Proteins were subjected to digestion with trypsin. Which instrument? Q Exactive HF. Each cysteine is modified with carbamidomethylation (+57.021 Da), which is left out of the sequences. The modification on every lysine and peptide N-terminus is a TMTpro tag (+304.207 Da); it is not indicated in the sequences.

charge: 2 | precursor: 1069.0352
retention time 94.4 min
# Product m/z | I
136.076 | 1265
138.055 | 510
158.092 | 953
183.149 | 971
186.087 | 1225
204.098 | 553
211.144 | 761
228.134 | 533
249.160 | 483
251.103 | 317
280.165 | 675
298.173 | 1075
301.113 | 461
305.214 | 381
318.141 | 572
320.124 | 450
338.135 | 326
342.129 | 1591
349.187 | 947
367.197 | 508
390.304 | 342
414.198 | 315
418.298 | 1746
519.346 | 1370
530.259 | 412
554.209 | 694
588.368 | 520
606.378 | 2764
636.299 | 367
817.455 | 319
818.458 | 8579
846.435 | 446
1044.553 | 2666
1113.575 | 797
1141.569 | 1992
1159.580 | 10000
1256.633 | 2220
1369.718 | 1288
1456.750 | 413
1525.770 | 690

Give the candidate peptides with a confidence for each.
LTSPDPEDPLSSYINAN
Confidence: near certain
Next best: none

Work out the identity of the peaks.
1159.580 b8+ | 818.458 b5+ | 606.378 b3+ | 1044.553 b7+ | 1256.633 b9+ | 1141.569 b8-H2O+ | 418.298 b1+ | 342.129 DPE internal | 519.346 b2+ | 1369.718 b10+ | 136.076 immonium Y | 186.087 y2-H2O+ | 183.149 PL-CO internal | 211.144 PL internal | 554.209 PDPED internal | 1525.770 b12-H2O+ | 318.141 y3+ | 204.098 y2+ | 228.134 IN internal | 588.368 b3-H2O+ | 301.113 y3-NH3+ | 320.124 SSY-H2O internal | 1456.750 b11+ | 305.214 whole tag | 390.304 a1+ | 338.135 SSY internal | 251.103 SY internal | 414.198 y4-NH3+

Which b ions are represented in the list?
b1, b2, b3, b5, b7, b8, b9, b10 and b11.

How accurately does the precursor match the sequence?
The error is +0.5 ppm relative to the theoretical m/z of 1069.0346.

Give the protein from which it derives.
Tyrosine-protein phosphatase non-receptor type 5 (Ptpn5, P35234), residues 145 to 161.